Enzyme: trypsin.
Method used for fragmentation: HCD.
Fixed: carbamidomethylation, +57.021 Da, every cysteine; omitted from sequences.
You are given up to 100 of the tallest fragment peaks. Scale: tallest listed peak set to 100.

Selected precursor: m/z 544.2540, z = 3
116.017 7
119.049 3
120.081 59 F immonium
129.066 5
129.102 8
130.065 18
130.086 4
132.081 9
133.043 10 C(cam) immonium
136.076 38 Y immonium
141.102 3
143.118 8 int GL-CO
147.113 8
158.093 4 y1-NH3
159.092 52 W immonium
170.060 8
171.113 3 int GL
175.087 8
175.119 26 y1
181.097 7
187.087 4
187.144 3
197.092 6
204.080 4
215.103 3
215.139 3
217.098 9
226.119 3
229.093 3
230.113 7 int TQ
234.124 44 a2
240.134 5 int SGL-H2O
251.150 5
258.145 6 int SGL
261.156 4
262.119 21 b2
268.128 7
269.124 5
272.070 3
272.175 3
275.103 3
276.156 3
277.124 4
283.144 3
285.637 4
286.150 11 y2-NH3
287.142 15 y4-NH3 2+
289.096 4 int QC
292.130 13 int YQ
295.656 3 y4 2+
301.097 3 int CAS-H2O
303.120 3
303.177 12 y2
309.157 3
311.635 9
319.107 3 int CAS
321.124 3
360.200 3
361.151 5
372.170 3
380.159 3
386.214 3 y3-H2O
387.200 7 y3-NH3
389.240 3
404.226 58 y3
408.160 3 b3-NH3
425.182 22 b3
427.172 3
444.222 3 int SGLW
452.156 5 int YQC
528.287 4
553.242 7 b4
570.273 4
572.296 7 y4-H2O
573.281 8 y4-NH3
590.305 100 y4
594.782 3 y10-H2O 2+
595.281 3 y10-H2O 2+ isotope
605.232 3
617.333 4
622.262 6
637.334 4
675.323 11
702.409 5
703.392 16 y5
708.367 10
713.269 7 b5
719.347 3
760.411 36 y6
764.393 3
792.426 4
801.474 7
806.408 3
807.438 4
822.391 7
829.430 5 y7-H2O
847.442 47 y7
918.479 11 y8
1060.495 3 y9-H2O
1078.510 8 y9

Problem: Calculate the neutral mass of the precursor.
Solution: It is 1629.740 Da, since (m/z − 1.00728) × 3 gives that value.

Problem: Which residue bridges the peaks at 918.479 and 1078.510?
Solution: The separation is 160.031, consistent with cysteine (C) with carbamidomethylation at residue mass 160.031.

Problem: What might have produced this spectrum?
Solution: NFYQCASGLWTQR
Conf.: 0.99
Alternative assignments: -

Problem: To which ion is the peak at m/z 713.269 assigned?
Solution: The identity of the m/z 713.269 peak is b5: the first 5 residues (NFYQC), charge 1+.

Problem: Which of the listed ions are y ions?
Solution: y1, y2, y3, y4, y5, y6, y7, y8 and y9.

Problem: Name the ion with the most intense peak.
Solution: The signal at m/z 590.305 corresponds to y4, namely the last 4 residues (WTQR), charge 1+.

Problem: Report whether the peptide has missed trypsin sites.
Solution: No.